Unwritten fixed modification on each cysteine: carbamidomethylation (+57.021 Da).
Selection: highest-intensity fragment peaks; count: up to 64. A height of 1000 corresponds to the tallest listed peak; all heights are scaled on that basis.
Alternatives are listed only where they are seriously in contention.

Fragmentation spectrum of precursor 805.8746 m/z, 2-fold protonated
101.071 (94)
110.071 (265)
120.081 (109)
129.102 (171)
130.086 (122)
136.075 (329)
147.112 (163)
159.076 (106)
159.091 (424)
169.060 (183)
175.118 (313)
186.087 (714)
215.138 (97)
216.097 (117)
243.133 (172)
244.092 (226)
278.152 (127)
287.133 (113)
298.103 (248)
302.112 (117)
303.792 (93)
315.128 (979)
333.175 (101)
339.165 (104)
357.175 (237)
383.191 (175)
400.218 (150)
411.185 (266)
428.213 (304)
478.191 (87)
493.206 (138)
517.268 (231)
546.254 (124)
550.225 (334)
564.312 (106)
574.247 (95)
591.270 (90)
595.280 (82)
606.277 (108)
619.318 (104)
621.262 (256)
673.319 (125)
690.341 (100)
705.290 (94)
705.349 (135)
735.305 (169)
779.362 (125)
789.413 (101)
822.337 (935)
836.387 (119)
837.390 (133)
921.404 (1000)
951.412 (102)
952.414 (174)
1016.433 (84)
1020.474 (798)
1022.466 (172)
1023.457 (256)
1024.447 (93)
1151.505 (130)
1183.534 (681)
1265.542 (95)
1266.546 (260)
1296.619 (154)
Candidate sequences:
1. ANELYVVSNAGCADK - near certain, 99%
Modifications: only the fixed ones | Precursor mass error: -3.7 ppm | Matched intensity: 68% | Measured neutral mass: 1609.735 Da
Ions assigned: 147.112 y1; 333.175 y3; 493.206 y4; 550.225 y5; 621.262 y6; 735.305 y7; 822.337 y8; 921.404 y9; 1020.474 y10; 1183.534 y11; 1296.619 y12; 186.087 b2; 315.128 b3; 428.213 b4; 591.270 b5; 690.341 b6; 789.413 b7; 129.102 y1-H2O; 130.086 y1-NH3; 169.060 b2-NH3; 298.103 b3-NH3; 411.185 b4-NH3; 574.247 b5-NH3; 673.319 b6-NH3; 287.133 a3; 400.218 a4; 215.138 int. EL-CO; 216.097 int. NE-CO; 243.133 int. EL; 244.092 int. NE; 339.165 int. NEL-H2O; 357.175 int. NEL; 136.075 immonium Y

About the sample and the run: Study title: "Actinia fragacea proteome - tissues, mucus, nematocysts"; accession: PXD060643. Organism of origin: Actinia fragacea. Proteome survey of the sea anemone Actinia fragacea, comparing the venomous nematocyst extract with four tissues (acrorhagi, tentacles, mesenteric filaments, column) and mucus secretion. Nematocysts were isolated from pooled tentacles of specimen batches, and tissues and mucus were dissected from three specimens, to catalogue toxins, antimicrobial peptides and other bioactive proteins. Recorded for this sample: extract: SDT buffer protein extract, trypsin digest. Protein digestion was performed with trypsin. Mass spectrometer used: Q Exactive HF.